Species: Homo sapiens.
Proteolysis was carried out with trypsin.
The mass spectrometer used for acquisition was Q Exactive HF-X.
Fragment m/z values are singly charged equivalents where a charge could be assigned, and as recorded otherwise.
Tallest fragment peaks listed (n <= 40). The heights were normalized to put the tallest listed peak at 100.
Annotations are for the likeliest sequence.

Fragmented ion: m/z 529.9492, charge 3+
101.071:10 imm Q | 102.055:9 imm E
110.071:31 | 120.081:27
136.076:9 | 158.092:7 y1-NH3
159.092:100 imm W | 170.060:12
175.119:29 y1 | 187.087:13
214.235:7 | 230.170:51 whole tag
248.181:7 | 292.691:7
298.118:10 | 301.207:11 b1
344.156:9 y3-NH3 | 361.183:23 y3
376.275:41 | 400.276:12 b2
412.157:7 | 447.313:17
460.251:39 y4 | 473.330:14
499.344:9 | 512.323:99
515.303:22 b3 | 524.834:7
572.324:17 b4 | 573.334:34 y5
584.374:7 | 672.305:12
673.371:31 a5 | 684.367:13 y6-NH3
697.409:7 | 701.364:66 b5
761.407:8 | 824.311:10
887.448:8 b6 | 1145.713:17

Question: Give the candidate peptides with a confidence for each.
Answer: [TMT6plex]-AVDGEWQIVGER (firm)